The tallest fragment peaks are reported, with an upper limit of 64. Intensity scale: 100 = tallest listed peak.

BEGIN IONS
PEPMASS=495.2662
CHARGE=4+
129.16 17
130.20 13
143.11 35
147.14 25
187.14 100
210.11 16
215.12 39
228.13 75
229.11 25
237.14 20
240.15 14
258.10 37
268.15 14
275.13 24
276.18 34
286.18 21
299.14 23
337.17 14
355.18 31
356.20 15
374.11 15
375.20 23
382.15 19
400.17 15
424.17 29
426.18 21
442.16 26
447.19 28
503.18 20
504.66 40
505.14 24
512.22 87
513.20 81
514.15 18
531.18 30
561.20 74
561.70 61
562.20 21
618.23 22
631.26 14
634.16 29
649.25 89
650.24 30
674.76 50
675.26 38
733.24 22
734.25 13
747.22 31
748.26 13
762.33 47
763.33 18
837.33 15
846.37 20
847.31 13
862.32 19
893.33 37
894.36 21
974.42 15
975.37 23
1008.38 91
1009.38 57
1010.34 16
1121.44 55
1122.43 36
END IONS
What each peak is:
ion	m/z
a2	187.14
y8	1008.38
y5	649.25
y4	512.22
y9^2	561.20
y8 isotope	1009.38
y9	1121.44
y12^2	674.76
y6	762.33
y8^2	504.66
b2	215.12
a3	258.10
y7	893.33
y9 isotope	1122.43
y2	276.18
y5 isotope	650.24
b6	531.18
y7^2	447.19
b5-H2O	442.16
y1	147.14
y3	375.20
y10^2	618.23
y7 isotope	894.36
b3	286.18
a6	503.18
y6 isotope	763.33
b3-H2O	268.15
y5-H2O	631.26
Suggested sequence: TLASSAVGGILDMIHHVEK (99%)
Mods: none; Elemental formula: C86H144N24O27S; Calculated monoisotopic mass: 1977.0353 Da; Precursor mass error: +0.2 ppm; Cleavages seen: 14 of 18; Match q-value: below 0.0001; Protein: Enoyl-[acyl-carrier-protein] reductase [NADH] (fabI, Q93DR0); Residues: 196-214; Species: Trichodesmium erythraeum; Order not shown by the fragments: T1-L2, S4-A6

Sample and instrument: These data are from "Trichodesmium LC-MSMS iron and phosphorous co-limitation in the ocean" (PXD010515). Organism of origin: Trichodesmium erythraeum IMS101. Sample conditions: strain: IMS101. Digest: trypsin. The data come from Orbitrap Fusion. Fragments were measured at unit resolution, so match them within 0.5 m/z.